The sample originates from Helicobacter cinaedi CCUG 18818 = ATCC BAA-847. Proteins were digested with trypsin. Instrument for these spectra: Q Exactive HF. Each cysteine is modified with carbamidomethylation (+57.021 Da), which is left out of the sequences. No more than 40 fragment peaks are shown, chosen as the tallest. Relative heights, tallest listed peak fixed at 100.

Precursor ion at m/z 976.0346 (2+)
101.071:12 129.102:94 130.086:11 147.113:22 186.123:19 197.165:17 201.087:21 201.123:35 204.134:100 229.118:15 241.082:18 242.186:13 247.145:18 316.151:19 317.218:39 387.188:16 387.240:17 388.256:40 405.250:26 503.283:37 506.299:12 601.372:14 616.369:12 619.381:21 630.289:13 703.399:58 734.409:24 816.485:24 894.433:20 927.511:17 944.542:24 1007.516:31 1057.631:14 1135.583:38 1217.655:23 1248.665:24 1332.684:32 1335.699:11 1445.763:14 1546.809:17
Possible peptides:
- KLYTLDCIQISIDAIGK - 99%
Chemical formula: C87H147N21O27S; Theoretical neutral mass: 1950.0496 Da; Bonds covered: 15 of 16; Protein: Pyruvate flavodoxin oxidoreductase subunit gamma (HCBAA847_0403, A0AAI8QGE1); Organism: Helicobacter cinaedi; Neutral mass: 1950.055 Da
Annotation:
101.071 12 immonium Q
129.102 94 y1-H2O
130.086 11 y1-NH3
147.113 22 y1
186.123 19 y2-H2O
197.165 17 unknown
201.087 21 unknown
201.123 35 int IS
204.134 100 y2
229.118 15 int LD
241.082 18 unknown
242.186 13 b2
247.145 18 unknown
316.151 19 int SID
317.218 39 y3
387.188 16 int SIDA
387.240 17 b3-H2O
388.256 40 y4
405.250 26 b3
503.283 37 y5
506.299 12 b4
601.372 14 b5-H2O
616.369 12 y6
619.381 21 b5
630.289 13 unknown
703.399 58 y7
734.409 24 b6
816.485 24 y8
894.433 20 b7
927.511 17 y9-NH3
944.542 24 y9
1007.516 31 b8
1057.631 14 y10
1135.583 38 b9
1217.655 23 y11
1248.665 24 b10
1332.684 32 y12
1335.699 11 b11
1445.763 14 y13
1546.809 17 y14